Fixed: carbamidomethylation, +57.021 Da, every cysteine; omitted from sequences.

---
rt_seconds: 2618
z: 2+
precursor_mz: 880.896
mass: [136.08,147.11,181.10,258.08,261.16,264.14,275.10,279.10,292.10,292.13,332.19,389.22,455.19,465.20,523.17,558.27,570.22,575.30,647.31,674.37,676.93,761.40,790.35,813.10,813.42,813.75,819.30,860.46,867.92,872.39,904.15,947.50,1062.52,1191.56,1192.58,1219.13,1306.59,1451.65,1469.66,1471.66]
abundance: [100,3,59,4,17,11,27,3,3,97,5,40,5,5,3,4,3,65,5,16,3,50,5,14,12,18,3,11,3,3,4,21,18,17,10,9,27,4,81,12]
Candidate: YQYDEDSVSVWGANK (0.99)
Mods: none
Molecular formula: C78H109N19O28
Calculated mass: 1759.7689 Da
Taxon: Homo sapiens
Ion assignments: 147.11 = y1, 261.16 = y2, 332.19 = y3, 389.22 = y4, 575.30 = y5, 674.37 = y6, 761.40 = y7, 860.46 = y8, 947.50 = y9, 1062.52 = y10, 1191.56 = y11, 1306.59 = y12, 1469.66 = y13, 292.13 = b2, 455.19 = b3, 570.22 = b4, 558.27 = y5-NH3, 1451.65 = y13-H2O, 790.35 = y14-H2O(2+), 275.10 = b2-NH3, 264.14 = a2, 279.10 = int(YD), 523.17 = int(YDED), 136.08 = immonium Y

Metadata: The sample was sourced from Homo sapiens. Fragmentation used: HCD.